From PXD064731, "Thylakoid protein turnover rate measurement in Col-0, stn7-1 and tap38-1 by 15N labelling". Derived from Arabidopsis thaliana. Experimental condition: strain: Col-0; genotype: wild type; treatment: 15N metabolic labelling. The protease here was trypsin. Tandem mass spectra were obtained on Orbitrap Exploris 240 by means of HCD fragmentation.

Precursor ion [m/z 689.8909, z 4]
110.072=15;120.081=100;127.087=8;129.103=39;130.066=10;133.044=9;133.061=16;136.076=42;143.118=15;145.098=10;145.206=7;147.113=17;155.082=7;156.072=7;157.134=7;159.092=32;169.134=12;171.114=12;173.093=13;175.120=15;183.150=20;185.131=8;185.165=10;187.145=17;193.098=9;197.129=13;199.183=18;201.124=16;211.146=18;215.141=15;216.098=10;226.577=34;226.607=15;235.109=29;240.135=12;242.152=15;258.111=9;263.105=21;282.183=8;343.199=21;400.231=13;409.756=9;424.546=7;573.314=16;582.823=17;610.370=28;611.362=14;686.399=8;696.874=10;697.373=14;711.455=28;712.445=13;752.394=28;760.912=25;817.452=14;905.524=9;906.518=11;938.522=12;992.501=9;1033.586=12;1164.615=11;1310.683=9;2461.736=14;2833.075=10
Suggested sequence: EKKPIVWEILQEVMQGHPVLLNR
Probability: 90%
Modifications: none | Formula: C126H206N34O33S | Share of listed intensity explained: 28% | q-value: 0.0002 | Species: Arabidopsis thaliana | Residues the ladder does not order: E1-P4, I5-W7, E8-I9, E12-V13, G16-H17, P18-N22
Ion assignments:
- 110.072: immonium H
- 159.092: immonium W
- 175.120: y1
- 240.135: b2-H2O
- 242.152: b4 2+
- 582.823: y10 2+
- 610.370: b10-NH3 2+
- 696.874: y12 2+
- 697.373: y12 2+ iso1
- 711.455: y6
- 752.394: y13-NH3 2+
- 760.912: y13 2+
- 817.452: y14 2+
- 905.524: y8
- 938.522: y16 2+
- 1033.586: y9
- 1164.615: y10